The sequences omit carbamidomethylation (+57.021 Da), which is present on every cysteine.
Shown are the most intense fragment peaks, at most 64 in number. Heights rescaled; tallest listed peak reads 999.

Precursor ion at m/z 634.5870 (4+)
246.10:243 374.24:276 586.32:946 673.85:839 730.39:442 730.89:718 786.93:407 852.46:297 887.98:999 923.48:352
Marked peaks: 374.24 (y3), 586.32 (y5), 673.85 (y11^2+), 730.39 (y12^2+), 786.93 (y13^2+), 852.46 (y14^2+), 887.98 (y15^2+), 923.48 (y16^2+), 730.89 (y12^2+ iso1)
Peptide matches:
1) VGTGDLFAAMLLAWTHKHPDNLK 90%
Molecular formula: C116H179N31O31S
Monoisotopic mass: 2534.3104 Da
Mass error: +3.3 ppm
Backbone bonds with an ion: 8 of 22
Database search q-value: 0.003
From protein: Pyridoxal kinase (Pdxk, Q8K183)
Position in protein: 231-253
Protein's organism: Mus musculus
Precursor neutral mass: 2534.319 Da
Order not fixed by the main ion series: V1-F7, A13-H18, P19-D20, N21-K23

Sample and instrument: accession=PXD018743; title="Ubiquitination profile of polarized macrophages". The sample under study is from Mus musculus. Experimental condition: material: macrophages; treatment: interleukin-4; extract: K-ε-GG ubiquitin remnant peptide enrichment. Digestion enzyme: trypsin. Setup: Q Exactive, HCD.